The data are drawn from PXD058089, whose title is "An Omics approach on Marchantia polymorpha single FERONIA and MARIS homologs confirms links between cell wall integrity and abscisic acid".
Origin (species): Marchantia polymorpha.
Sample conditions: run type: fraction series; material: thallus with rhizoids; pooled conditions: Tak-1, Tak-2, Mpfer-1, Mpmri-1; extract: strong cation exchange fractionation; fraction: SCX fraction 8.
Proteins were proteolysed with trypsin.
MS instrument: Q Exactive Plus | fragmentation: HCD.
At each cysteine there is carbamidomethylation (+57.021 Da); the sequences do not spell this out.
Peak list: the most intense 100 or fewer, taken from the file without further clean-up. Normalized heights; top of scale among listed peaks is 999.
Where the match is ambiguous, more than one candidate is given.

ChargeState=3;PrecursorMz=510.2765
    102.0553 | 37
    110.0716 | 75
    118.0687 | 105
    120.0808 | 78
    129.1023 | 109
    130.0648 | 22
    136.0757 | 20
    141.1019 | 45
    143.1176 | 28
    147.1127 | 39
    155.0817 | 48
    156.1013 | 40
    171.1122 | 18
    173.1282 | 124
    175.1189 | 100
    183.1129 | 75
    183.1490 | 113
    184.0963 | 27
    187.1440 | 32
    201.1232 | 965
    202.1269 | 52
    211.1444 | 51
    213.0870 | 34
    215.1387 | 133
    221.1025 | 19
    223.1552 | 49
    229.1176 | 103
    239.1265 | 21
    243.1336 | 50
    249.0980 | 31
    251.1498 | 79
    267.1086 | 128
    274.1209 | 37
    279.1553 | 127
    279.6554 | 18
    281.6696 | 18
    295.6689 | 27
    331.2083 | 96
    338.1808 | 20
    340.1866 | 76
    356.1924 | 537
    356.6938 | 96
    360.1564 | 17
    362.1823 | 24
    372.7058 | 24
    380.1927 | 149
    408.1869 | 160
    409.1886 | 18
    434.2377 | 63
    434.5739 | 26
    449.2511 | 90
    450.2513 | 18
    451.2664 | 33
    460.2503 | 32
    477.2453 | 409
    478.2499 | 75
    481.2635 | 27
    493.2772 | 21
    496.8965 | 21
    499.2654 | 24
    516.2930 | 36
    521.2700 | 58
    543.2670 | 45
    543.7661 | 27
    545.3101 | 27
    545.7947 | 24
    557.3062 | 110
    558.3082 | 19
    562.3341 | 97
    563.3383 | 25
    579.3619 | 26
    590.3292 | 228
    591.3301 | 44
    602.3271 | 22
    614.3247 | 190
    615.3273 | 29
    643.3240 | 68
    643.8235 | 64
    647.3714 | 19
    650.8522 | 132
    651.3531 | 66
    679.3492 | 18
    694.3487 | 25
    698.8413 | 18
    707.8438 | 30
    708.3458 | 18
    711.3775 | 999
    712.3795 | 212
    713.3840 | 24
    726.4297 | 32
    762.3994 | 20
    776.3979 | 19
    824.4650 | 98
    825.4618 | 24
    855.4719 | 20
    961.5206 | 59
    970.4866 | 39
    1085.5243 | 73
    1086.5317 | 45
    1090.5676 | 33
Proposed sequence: DLPIEHIPGPEGVR (99%)
PTMs: none | Intensity explained: 74% | Bonds covered: 11 of 13 | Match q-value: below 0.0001 | Precursor neutral mass: 1527.808 Da | Order taken from the database: D1-L2, G12-V13
Peak labels: y1 175.1189, y3 331.2083, y4 460.2503, y5 557.3062, y5 2+ 279.1553, y6 614.3247, y7 711.3775, y7 2+ 356.1924, y8 824.4650, y9 961.5206, y9 2+ 481.2635, y10 1090.5676, y11 2+ 602.3271, y12 2+ 650.8522, y12 3+ 434.2377, b2 229.1176, y7-NH3 694.3487, a2 201.1232, internal-PG 155.0817, internal-LP-CO 183.1490, internal-LP 211.1444, internal-IE-CO 215.1387, internal-HI-CO 223.1552, internal-IE 243.1336, internal-EH-H2O 249.0980, internal-HI 251.1498, internal-EH 267.1086, internal-PIE 340.1866, internal-IEH-H2O 362.1823, internal-IEH 380.1927, internal-PIEH 477.2453, internal-IEHI 493.2772, internal-PIEHI 590.3292, Imm-E 102.0553, Imm-H 110.0716, a2 iso1 202.1269, y5 2+ iso1 279.6554, y7 2+ iso1 356.6938, y12 3+ iso1 434.5739, internal-PIEH iso1 478.2499, y5 iso1 558.3082, internal-PIEHI iso1 591.3301, y6 iso1 615.3273, y12 2+ iso1 651.3531, y7 iso1 712.3795, y7 iso2 713.3840, y8 iso1 825.4618